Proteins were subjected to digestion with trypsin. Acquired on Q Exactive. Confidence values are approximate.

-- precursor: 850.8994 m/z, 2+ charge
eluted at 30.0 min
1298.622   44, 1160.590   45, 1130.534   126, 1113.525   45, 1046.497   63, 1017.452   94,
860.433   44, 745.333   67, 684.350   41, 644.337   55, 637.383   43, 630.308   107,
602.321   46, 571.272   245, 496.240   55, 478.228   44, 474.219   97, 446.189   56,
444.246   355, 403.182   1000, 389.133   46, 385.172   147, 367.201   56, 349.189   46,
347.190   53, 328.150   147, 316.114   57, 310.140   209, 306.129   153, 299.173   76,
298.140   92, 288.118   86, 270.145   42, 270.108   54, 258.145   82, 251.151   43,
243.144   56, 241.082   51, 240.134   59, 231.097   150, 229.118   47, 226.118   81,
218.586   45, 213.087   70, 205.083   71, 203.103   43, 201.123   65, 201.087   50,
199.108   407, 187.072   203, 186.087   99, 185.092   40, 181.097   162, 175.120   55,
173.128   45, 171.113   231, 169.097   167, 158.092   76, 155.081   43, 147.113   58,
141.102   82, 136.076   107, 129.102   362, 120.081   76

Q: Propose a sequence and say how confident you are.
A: KSDDAIDNSALPAPTEG (confident)

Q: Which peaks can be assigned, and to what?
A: 141.102 [internal-PA-28], 169.097 [internal-PA], 187.072 [y2-18], 199.108 [b2-17], 201.123 [internal-ID-28], 203.103 [internal-TE-28], 205.083 [y2], 213.087 [internal-TE-18], 229.118 [internal-ID], 231.097 [internal-TE], 270.145 [internal-APT], 288.118 [y3-18], 306.129 [y3], 310.140 [internal-PTE-18], 328.150 [internal-PTE], 385.172 [y4-18], 389.133 [internal-SDDA], 403.182 [y4], 446.189 [b4], 474.219 [y5], 496.240 [internal-PAPTE], 571.272 [y6], 630.308 [b6], 684.350 [y7], 745.333 [b7], 1017.452 [b10], 1130.534 [b11], 1298.622 [b13]

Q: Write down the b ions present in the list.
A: b4, b6, b7, b10, b11 and b13.